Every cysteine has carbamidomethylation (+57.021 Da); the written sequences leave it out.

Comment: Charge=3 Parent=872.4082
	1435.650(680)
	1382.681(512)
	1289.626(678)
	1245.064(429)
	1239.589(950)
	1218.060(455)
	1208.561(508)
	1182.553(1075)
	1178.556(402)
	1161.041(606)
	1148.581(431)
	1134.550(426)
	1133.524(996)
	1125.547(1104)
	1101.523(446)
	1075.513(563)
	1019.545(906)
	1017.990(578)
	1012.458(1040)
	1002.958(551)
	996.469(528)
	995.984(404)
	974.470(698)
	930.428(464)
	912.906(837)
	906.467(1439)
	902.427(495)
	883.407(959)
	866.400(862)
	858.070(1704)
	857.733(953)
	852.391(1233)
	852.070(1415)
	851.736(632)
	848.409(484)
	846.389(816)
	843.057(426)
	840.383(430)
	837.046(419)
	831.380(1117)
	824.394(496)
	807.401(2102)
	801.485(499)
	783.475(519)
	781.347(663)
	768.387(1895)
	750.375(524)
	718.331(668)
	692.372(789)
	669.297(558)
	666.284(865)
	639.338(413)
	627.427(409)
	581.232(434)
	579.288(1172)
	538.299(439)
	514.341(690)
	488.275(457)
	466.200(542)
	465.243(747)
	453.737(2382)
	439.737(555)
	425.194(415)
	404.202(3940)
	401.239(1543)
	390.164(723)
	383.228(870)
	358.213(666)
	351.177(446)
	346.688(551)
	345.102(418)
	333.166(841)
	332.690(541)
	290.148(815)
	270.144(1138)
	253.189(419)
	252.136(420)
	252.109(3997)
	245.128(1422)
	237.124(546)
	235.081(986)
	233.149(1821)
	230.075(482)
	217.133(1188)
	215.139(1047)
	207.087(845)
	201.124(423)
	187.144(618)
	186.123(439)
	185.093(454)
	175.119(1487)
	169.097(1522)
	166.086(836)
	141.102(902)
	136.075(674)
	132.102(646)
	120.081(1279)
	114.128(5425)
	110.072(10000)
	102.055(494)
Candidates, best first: unidentified
Neutral mass: 2614.203 Da

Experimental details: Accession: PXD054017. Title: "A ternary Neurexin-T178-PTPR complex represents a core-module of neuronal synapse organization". Species in the dataset: Mus musculus and Rattus norvegicus. The protease here was trypsin.